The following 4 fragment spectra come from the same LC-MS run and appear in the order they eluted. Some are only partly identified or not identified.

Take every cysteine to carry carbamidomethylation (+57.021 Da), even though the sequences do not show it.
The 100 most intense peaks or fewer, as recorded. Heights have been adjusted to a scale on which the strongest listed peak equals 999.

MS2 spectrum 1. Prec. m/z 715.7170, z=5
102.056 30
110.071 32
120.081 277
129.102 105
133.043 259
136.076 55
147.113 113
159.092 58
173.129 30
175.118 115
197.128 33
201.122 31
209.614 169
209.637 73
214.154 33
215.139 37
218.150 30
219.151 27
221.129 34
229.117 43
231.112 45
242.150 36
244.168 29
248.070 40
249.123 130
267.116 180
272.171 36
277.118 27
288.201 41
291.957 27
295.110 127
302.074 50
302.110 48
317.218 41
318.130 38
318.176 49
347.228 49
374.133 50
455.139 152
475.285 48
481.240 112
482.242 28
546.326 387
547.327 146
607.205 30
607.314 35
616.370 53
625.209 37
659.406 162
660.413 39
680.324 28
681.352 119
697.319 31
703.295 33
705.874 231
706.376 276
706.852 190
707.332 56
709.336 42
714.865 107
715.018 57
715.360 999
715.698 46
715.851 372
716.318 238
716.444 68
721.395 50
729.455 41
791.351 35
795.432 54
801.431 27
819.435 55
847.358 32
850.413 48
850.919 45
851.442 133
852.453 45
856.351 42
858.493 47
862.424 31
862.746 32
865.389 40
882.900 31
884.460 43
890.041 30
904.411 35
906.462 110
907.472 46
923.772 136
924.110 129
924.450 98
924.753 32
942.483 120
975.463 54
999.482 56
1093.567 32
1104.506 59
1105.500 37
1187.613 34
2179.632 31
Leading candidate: M[Oxidation]FCSTCPSEEEDKQESHFHIAVSCIAQSLK isolated at M+3
Confidence in the match: more likely than not
Runners-up: M[Oxidation]FCSTCPSEEEDKQ[Deamidated]ESHFHIAVSCIAQSLK isolated at M+2 (less likely)
A deamidated peptide is hard to tell from a heavier isotope of the unmodified one.
Protein match: ATP-dependent DNA helicase 2 subunit KU70 (KU70, Q9FQ08)
What each peak is for the leading candidate:
- imm E, 102.06
- imm H, 110.07
- imm F, 120.08
- y1-H2O, 129.10
- imm C(cam), 133.04
- y1, 147.11
- b2-CH4SO, 231.11
- a2, 267.12
- b2, 295.11
- y3, 347.23
- b3, 455.14
- y4, 475.29
- y5, 546.33
- y5 M+1, 547.33
- b5-H2O, 625.21
- y6, 659.41
- y6 M+1, 660.41
- y7-H2O, 801.43
- y7, 819.44
- b21+++, 856.35
- y8, 906.46
- y8 M+1, 907.47
- y24+++, 923.77
- y24+++ M+1, 924.11
- y24+++ M+2, 924.45

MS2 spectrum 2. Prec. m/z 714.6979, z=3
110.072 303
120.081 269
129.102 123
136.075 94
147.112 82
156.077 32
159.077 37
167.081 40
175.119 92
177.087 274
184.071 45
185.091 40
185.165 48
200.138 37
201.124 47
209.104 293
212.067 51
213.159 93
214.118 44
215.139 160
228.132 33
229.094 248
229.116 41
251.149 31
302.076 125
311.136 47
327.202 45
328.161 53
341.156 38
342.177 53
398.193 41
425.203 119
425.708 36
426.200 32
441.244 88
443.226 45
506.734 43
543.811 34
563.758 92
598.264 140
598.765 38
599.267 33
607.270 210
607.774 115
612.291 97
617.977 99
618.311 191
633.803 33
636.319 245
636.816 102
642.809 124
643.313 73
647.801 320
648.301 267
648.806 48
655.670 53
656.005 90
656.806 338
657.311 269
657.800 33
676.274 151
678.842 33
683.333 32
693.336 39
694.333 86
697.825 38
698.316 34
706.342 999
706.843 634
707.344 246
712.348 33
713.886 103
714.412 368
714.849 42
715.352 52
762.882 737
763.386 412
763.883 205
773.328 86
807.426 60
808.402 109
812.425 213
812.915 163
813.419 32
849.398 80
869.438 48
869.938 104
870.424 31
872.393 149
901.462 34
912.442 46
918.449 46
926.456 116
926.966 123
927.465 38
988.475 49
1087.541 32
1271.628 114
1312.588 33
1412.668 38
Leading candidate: HAFGLGEHYNSVVLVNNITG isolated at M+1
Confidence in the match: almost certain
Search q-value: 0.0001
What each peak is:
- imm H, 110.07
- imm F, 120.08
- imm Y, 136.08
- y2-H2O, 159.08
- y2, 177.09
- int. VL-CO, 185.17
- int. NI-CO, 200.14
- b2, 209.10
- int. VL, 213.16
- int. VN, 214.12
- int. IT, 215.14
- int. NI, 228.13
- int. NN, 229.09
- int. LVN, 327.20
- int. VNN, 328.16
- int. NNI, 342.18
- b8++, 425.20
- b8++ M+1, 425.71
- int. LVNN, 441.24
- int. NNIT, 443.23
- b9++, 506.73
- b10++, 563.76
- b11-H2O++, 598.26
- b11-H2O++ M+1, 598.77
- b11-H2O++ M+2, 599.27
- b11++, 607.27
- b11++ M+1, 607.77
- b12-H2O++, 647.80
- b12-H2O++ M+1, 648.30
- b12-H2O++ M+2, 648.81
- b12++, 656.81
- b12++ M+1, 657.31
- b7-H2O, 694.33
- b13-NH3++, 697.83
- b13++, 706.34
- b13++ M+1, 706.84
- b13++ M+2, 707.34
- b7, 712.35
- b14++, 762.88
- b14++ M+1, 763.39
- b14++ M+2, 763.88
- y15++, 808.40
- b15++, 812.43
- b8, 849.40
- b16++, 869.44
- b16++ M+1, 869.94
- b17++, 926.46
- b17++ M+1, 926.97
- b17++ M+2, 927.47
- b12, 1312.59

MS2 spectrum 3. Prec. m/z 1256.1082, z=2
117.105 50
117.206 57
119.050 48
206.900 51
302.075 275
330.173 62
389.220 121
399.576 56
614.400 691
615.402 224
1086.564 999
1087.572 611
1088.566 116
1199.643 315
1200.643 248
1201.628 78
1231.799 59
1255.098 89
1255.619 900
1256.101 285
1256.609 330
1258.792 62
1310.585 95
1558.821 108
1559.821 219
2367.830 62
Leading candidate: FLQMSDDNPYVIPEMDPTLRK isolated at M+2
Confidence in the match: highly likely
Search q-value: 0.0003
What each peak is:
- b3, 389.22
- y5, 614.40
- y5 M+1, 615.40
- y9, 1086.56
- y9 M+1, 1087.57
- y10, 1199.64
- y10 M+1, 1200.64
- b11, 1310.59
- y13, 1558.82
- y13 M+1, 1559.82

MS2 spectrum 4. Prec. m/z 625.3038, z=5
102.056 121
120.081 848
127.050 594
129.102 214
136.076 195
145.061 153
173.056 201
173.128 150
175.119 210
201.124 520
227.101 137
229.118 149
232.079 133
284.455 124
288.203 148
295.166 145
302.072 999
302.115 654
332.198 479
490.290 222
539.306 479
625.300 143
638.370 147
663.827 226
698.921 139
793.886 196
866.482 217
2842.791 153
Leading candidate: GDPPHGQDKFVQVEGGFDCALDLVNHIR isolated at M+2
Confidence in the match: more likely than not
Runners-up: GDPPHGQDKFVQ[Deamidated]VEGGFDCALDLVNHIR isolated at M+1 (less likely); GDPPHGQ[Deamidated]DKFVQVEGGFDCALDLVNHIR isolated at M+1 (less likely)
A deamidated peptide is hard to tell from a heavier isotope of the unmodified one.
What each peak is for the leading candidate:
- imm E, 102.06
- imm F, 120.08
- a2, 145.06
- b2, 173.06
- y1, 175.12
- y2, 288.20
- y8++, 490.29
- y4, 539.31
- y5, 638.37
- y14++, 793.89
- y7, 866.48

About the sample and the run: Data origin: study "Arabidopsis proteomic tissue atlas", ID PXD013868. The sample originates from Arabidopsis thaliana. Sample conditions: strain: Columbia-0; genotype: wild type. Digestion: trypsin. Fragmentation by HCD; spectra measured on Q Exactive HF.